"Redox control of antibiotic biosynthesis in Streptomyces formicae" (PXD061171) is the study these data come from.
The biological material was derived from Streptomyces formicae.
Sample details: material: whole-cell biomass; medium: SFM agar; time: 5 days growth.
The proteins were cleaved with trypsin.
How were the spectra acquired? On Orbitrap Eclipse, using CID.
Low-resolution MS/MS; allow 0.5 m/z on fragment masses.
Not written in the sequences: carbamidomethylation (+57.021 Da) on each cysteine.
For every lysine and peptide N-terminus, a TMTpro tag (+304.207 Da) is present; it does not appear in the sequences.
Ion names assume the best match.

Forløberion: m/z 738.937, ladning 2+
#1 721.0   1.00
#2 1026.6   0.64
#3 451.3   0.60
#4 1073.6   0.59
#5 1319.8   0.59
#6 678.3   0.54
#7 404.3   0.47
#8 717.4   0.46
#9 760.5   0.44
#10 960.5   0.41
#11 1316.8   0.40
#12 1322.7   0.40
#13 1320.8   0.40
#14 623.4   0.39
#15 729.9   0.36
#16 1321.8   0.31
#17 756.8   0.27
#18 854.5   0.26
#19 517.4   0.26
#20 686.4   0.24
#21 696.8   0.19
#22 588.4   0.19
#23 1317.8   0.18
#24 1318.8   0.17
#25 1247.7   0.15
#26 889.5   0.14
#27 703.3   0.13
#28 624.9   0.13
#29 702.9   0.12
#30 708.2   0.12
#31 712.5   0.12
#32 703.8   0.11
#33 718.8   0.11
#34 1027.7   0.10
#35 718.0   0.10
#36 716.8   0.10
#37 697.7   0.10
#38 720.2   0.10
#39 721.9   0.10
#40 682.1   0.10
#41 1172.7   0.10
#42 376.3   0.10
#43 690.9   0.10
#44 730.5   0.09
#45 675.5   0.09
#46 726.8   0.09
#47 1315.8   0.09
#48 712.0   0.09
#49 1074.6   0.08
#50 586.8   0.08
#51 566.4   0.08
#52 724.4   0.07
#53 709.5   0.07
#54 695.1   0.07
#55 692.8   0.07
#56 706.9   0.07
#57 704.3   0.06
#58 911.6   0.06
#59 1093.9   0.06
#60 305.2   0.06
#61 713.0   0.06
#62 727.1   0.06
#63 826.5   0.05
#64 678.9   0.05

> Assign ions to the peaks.
y1 +K 451.3 | y2 +D 566.4 | y3 +G 623.4 | y4 +H 760.5 | y5 +E 889.5 | y6 +A 960.5 | y7 +I 1073.6 | b1 +V 404.3 | b2 +I 517.4 | b3 +A 588.4 | b4 +E 717.4 | b5 +H 854.5 | b6 +G 911.6 | b7 +D 1026.6 | a1 376.3 | a5 826.5 | prec-H2O++ 729.9 | b7 13C 1027.7 | y7 13C 1074.6

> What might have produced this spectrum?
VIAEHGDK (confidence 99%)

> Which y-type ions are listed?
y1, y2, y3, y4, y5, y6 and y7.